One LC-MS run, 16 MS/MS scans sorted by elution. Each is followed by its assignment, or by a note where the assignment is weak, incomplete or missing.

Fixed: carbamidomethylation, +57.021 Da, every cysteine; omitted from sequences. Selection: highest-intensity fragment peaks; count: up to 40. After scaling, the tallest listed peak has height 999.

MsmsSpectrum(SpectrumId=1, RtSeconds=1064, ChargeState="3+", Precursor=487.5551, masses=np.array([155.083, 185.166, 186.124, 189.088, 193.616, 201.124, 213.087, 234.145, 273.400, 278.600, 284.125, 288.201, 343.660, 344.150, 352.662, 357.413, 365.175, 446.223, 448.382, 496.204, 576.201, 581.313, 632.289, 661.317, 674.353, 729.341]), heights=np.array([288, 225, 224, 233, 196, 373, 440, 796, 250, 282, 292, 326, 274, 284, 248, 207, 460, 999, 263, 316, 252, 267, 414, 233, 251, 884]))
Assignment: YGCHTLPGEPDSK, probability 90%
Explained peaks:
y4	446.223
y7	729.341
y2	234.145
y7^2	365.175
y6	632.289
int(PGEPD)	496.204
int(PGE)	284.125

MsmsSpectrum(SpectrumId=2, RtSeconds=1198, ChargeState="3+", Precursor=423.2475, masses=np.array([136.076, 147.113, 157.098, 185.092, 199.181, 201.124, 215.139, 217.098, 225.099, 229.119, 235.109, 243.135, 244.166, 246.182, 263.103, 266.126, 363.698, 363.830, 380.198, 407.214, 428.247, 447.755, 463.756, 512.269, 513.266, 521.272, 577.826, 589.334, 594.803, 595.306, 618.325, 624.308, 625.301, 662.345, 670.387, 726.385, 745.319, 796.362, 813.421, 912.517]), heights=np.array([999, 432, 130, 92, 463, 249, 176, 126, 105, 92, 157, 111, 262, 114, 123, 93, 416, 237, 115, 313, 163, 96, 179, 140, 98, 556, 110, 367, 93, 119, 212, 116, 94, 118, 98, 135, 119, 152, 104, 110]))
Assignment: IIEELKNPSPK, probability 99%
Explained peaks:
a2	199.181
y1	147.113
y2	244.166
y4	428.247
y3-18^2	157.098
y10^2	577.826
y8	912.517
y6	670.387
y8-18^2	447.755

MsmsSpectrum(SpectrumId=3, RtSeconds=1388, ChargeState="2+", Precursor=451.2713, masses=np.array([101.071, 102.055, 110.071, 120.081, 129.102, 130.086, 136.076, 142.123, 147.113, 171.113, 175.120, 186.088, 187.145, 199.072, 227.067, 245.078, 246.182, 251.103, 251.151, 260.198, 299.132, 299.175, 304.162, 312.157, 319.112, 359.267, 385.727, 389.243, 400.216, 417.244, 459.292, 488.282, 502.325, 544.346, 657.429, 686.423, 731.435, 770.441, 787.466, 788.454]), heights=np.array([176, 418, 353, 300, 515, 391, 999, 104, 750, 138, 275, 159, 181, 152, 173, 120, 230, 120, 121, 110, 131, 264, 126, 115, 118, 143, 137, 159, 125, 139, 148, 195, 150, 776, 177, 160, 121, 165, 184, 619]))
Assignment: IGTQLLEK, probability 95%
Explained peaks:
y1	147.113
y7	788.454
y1-18	129.102
E immonium	102.055
y1-17	130.086
Q immonium	101.071
y7-18	770.441
y3	389.243
y4	502.325
b2	171.113
y7-18^2	385.727
b4	400.216
y6	731.435

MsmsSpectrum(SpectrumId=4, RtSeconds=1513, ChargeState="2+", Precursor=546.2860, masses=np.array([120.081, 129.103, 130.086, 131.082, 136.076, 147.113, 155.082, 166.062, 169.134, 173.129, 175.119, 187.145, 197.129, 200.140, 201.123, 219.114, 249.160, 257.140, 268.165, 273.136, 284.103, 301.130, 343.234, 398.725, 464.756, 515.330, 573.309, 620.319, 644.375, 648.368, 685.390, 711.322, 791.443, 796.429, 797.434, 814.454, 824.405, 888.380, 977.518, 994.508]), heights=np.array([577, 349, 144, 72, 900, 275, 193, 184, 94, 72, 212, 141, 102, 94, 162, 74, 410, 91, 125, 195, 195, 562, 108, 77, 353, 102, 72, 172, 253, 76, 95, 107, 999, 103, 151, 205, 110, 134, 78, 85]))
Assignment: YHFEIINR, probability 99%
Explained peaks:
y6	791.443
Y immonium	136.076
F immonium	120.081
b2	301.130
y7^2	464.756
y5	644.375
y1	175.119
a2	273.136
y4	515.330

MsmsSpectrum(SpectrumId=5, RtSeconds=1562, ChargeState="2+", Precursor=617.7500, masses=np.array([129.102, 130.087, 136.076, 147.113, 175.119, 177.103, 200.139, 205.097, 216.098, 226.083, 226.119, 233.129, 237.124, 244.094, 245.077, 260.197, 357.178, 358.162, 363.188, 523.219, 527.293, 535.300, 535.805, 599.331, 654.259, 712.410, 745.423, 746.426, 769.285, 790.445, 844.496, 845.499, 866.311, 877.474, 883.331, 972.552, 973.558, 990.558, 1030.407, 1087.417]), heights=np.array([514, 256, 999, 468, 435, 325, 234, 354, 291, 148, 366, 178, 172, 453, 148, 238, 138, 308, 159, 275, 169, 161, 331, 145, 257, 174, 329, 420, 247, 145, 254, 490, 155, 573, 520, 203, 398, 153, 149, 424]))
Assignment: FGFNDMCTDK, probability 99%
Explained peaks:
y7	883.331
y1-18	129.102
y1	147.113
y9	1087.417
b2	205.097
a2	177.103
y4	523.219
y5	654.259
y1-17	130.087
y6	769.285
y3	363.188
y7-17	866.311
y8	1030.407

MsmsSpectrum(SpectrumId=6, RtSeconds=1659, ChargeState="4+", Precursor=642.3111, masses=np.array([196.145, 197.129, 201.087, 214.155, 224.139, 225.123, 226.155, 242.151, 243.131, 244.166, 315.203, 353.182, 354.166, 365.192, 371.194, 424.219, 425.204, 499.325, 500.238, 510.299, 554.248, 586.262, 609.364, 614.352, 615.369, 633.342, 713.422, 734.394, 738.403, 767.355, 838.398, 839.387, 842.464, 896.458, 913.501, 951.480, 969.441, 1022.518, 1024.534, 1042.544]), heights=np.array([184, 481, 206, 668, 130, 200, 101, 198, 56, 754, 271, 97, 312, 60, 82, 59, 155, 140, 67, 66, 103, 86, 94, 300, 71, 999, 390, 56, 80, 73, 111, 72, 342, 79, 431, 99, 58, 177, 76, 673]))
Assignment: VQHLDVEKDEMDQNFEVTYVK, probability 60%
Explained peaks:
y5	609.364
y6	738.403
y4	510.299
b3	365.192
Likely also present: QIEAEVDALAPK/2 at m/z 642.35, with b2 242.151, y2 244.166, y3 315.203, b3 371.194, y5 499.325, y6 614.352, y7 713.422, y8 842.464, y9 913.501, y10 1042.544

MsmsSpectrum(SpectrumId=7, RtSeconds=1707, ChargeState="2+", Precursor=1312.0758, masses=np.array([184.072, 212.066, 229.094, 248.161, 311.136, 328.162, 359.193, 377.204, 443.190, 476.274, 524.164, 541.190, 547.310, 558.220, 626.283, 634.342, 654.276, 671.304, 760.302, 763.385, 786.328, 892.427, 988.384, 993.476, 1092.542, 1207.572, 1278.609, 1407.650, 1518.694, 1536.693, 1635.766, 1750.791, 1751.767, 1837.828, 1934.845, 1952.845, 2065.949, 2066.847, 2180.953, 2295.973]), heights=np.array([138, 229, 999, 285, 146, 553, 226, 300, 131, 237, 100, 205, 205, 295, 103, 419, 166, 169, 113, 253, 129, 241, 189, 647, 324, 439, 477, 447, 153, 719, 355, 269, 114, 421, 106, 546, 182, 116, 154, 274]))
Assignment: NNVDDLDSDVEEADVTEESAVETK, probability 99%
Explained peaks:
b2	229.094
y14	1536.693
y9	993.476
b3	328.162
y18	1952.845
y12	1278.609
y13	1407.650
y11	1207.572
y17	1837.828
y6	634.342
y15	1635.766
y10	1092.542
y3	377.204
b5	558.220
y2	248.161
y21	2295.973
y16	1750.791
y7	763.385
y8	892.427
y4	476.274
b2-17	212.066
y3-18	359.193
y5	547.310
b5-17	541.190
b9	988.384
y19	2065.949
b6	671.304
b6-17	654.276
y20	2180.953
y14-18	1518.694
b3-17	311.136
b4	443.190
b7	786.328
y18-18	1934.845

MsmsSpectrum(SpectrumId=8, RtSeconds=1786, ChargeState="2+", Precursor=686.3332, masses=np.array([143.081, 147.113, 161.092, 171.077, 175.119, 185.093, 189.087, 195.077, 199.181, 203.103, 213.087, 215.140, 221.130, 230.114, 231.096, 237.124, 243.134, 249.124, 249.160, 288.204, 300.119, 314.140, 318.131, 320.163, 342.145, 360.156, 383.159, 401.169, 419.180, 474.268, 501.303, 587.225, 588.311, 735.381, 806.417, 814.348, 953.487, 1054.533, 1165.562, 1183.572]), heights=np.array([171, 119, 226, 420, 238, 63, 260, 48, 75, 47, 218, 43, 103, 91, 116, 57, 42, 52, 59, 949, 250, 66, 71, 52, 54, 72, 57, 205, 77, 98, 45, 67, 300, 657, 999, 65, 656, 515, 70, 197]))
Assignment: STETFAFNADIR, probability 99%
Explained peaks:
y7	806.417
y2	288.204
y6	735.381
y8	953.487
y9	1054.533
b2-18	171.077
y5	588.311
b2	189.087
b3-18	300.119
y1	175.119
a2	161.092
int(TE-18)	213.087
b4-18	401.169
y10	1183.572
int(TE)	231.096
int(TF-28)	221.130
y4	474.268
b4	419.180
b3	318.131
y10-18	1165.562
int(TF)	249.124
int(TFA)	320.163
int(TE-28)	203.103

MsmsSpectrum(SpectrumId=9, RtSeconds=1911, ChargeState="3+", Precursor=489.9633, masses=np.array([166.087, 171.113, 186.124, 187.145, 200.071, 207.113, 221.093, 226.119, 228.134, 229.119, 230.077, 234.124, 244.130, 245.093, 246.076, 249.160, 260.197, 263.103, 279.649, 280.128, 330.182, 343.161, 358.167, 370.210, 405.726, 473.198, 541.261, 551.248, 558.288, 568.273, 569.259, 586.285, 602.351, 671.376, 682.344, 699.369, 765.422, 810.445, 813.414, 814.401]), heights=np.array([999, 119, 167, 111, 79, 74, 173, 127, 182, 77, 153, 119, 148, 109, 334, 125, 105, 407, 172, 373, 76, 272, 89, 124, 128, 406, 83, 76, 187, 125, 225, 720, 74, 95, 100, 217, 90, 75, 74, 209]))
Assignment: ITQQFLHNIIIK, probability 60%
Explained peaks:
y3^2	187.145
y2	260.197

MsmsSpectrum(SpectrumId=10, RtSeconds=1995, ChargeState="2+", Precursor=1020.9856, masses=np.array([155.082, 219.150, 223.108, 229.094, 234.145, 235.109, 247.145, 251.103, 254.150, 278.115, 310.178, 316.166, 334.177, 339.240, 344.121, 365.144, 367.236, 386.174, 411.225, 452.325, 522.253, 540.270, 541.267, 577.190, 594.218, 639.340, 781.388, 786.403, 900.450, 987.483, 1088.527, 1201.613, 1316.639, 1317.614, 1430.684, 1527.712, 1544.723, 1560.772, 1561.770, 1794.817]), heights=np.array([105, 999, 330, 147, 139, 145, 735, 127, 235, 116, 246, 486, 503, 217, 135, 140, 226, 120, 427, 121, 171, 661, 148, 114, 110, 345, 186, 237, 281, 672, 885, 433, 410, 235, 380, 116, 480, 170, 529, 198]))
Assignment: VFSYNNDLTSNFVETYK, probability 99%
Explained peaks:
a2	219.150
y9	1088.527
b2	247.145
y8	987.483
y4	540.270
b3	334.177
b3-18	316.166
y13	1544.723
y10	1201.613
y3	411.225
y11	1316.639
y12	1430.684
y5	639.340
int(SY-28)	223.108
y7	900.450
y2	310.178
y6	786.403
y15	1794.817
y4-18	522.253
int(NN)	229.094
int(FS)	235.109
int(SYN)	365.144
int(NND)	344.121
int(SY)	251.103
int(YN)	278.115
y13-17	1527.712

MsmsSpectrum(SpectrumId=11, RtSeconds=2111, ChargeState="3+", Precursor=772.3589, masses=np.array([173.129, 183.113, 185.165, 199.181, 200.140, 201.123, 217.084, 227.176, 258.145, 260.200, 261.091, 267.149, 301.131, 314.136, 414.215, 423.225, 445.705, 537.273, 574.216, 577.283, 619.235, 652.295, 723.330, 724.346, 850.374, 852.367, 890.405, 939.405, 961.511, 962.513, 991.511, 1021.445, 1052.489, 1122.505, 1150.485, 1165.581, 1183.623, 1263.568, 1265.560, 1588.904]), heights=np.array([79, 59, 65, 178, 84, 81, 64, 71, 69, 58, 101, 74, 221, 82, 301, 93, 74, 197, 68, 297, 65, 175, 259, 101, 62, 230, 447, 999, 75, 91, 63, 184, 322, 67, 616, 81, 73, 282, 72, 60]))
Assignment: YHIYPTDMELISEADNFEK, probability 99%
Explained peaks:
y8	939.405
b9	1150.485
b7	890.405
y9	1052.489
b3	414.215
b4	577.283
b10	1263.568
y6	723.330
y7	852.367
b2	301.131
y4	537.273
b8	1021.445
int(LI-28)	199.181
y5	652.295
int(ME)	261.091
y3	423.225
int(PTD)	314.136
int(IS)	201.123
y10	1165.581
int(IS-28)	173.129
b7^2	445.705
int(LI)	227.176
y2-18	258.145
int(PTDME)	574.216
int(TD)	217.084
int(IS-18)	183.113

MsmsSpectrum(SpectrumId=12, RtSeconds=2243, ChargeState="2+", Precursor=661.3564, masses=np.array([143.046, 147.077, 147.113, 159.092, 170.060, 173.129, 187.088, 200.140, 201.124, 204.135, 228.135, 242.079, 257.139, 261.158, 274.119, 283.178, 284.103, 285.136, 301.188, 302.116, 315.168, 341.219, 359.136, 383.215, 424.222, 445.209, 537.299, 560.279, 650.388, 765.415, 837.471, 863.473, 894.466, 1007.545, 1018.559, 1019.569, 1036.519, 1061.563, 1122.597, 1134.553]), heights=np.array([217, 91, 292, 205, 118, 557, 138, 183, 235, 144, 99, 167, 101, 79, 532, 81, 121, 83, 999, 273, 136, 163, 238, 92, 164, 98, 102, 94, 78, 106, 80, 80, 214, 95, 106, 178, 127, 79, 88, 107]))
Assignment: SLNIEDLINYK, probability 99%
Explained peaks:
a2	173.129
y1	147.113
b2	201.124
y7	894.466
y3	424.222
int(LNI)	341.219
b3	315.168
y6	765.415
y4	537.299
y8	1007.545
y6^2	383.215
y5	650.388

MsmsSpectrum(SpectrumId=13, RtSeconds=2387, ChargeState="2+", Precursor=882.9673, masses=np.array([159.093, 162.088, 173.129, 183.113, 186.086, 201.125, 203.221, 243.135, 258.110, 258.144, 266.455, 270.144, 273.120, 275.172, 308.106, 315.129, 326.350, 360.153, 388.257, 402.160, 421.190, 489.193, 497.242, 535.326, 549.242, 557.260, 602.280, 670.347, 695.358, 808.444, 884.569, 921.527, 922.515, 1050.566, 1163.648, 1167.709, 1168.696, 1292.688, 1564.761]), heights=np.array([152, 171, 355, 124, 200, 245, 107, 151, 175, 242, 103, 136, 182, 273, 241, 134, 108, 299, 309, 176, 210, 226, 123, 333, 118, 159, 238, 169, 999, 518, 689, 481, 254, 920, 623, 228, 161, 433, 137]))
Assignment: ISSGQEIELICFLQK, probability 99%
Explained peaks:
y5	695.358
y8	1050.566
y9	1163.648
y6	808.444
y7	921.527
y10	1292.688
a2	173.129
y4	535.326
y3	388.257
int(SSGQ)	360.153
y2	275.172
b2	201.125
y2-17	258.144
int(CF)	308.106
b6	602.280
int(ICF)	421.190
int(GQ)	186.086
int(SGQ)	273.120
int(QE)	258.110
int(EI)	243.135
b3-18	270.144
int(GQE)	315.129
b2-18	183.113

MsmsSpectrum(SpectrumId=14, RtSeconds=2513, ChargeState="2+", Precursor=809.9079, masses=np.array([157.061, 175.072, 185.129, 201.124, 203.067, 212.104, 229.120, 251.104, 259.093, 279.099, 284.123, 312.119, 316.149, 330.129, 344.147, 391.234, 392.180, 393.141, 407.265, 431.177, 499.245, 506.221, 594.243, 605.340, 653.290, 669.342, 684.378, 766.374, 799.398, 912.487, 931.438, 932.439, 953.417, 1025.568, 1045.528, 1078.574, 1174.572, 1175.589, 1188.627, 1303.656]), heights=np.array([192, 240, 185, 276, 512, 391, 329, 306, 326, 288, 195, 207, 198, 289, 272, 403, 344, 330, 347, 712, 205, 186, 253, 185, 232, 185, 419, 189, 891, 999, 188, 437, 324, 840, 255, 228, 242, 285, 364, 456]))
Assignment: SDIDYLIDNYFIK, probability 99%
Explained peaks:
y7	912.487
y6	799.398
y8	1025.568
b4	431.177
b2	203.067
y10	1303.656
y5	684.378
y9	1188.627
y3	407.265
int(IDY)	392.180
int(DNY)	393.141
int(DI)	229.120
int(DY-28)	251.104
int(DY)	279.099
int(DI-28)	201.124
int(DID)	344.147
b5	594.243
a2	175.072
b3	316.149
int(IDNY)	506.221

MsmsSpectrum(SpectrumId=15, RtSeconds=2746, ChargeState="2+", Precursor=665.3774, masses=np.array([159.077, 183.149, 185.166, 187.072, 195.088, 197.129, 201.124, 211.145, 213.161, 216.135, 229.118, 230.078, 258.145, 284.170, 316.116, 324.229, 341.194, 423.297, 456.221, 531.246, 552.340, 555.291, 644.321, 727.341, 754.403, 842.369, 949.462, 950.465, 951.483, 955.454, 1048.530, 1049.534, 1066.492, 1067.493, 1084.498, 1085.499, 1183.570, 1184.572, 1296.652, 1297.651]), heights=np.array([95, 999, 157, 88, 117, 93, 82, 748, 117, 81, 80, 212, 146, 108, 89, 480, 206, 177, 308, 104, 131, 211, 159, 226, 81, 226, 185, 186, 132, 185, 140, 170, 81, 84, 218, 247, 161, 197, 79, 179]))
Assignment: DNLSIIDIIWK, probability 60%
Explained peaks:
b2	230.078

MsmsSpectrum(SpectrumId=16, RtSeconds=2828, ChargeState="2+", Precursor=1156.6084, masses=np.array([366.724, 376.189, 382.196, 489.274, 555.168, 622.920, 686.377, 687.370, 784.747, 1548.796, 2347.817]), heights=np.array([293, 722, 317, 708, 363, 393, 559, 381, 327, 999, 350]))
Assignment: DFLLYIPTFTNSTIPEIAEK, probability 60%
Explained peaks:
b3	376.189
b4	489.274
y6	686.377

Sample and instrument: Conditions of this sample: organism: Plasmodium falciparum; strain: NF54; extract: streptavidin pull-down of biotinylated proteins; method: nanoLC-MS/MS Orbitrap Exploris 480 DDA positive mode. The digest was prepared with trypsin. The method of fragmentation was HCD.